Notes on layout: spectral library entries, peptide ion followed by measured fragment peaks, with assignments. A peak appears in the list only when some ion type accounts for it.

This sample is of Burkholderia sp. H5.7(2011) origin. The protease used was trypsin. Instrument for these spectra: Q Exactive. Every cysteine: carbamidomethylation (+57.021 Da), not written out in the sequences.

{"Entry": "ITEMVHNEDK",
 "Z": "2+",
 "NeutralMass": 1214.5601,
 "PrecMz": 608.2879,
 "mz": [84.082, 86.097, 110.072, 129.103, 130.086, 147.113, 187.144, 197.129, 203.102, 215.139, 231.098, 262.141, 326.170, 344.182, 362.139, 488.201, 505.225, 551.747, 642.287, 741.350, 872.389, 1001.439, 1102.470],
 "intensity": [7, 100, 8, 18, 6, 10, 42, 29, 7, 23, 11, 21, 22, 7, 6, 6, 25, 26, 49, 24, 34, 31, 32],
 "label": ["imm(K-NH3)", "imm(L/I)", "imm(H)", "y1-H2O", "y1-NH3", "y1", "a2", "b2-H2O", "int(TE-CO)", "b2", "int(TE)", "y2", "b3-H2O", "b3", "int(TEM)", "y4-NH3", "y4", "y9 2+", "y5", "y6", "y7", "y8", "y9"]}
Estimated confidence: firm, 99%

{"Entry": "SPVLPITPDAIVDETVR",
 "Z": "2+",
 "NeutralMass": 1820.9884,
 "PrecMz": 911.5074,
 "mz": [157.098, 169.134, 175.119, 183.150, 185.092, 197.129, 201.124, 211.145, 266.151, 284.161, 310.213, 312.193, 369.251, 379.235, 397.245, 504.279, 557.793, 608.313, 704.376, 708.428, 713.383, 718.368, 769.923, 831.452, 902.498, 1017.531, 1114.576, 1215.622, 1328.712, 1407.733, 1425.763, 1538.851],
 "intensity": [5, 5, 4, 7, 10, 6, 3, 8, 8, 62, 4, 11, 12, 5, 25, 8, 3, 5, 4, 3, 9, 3, 4, 2, 10, 3, 40, 17, 7, 1, 100, 6],
 "label": ["a2", "int(PV-CO)", "y1", "int(LP-CO)", "b2", "int(PV)", "int(TV)", "int(LP)", "b3-H2O", "b3", "int(PVL)", "int(PIT)", "a4", "b4-H2O", "b4", "y4", "y10 2+", "y11 2+", "y13-H2O 2+", "b7", "y13 2+", "y6", "y14 2+", "y7", "y8", "y9", "y10", "y11", "y12", "y13-H2O", "y13", "y14"]}
Estimated confidence: firm, 99%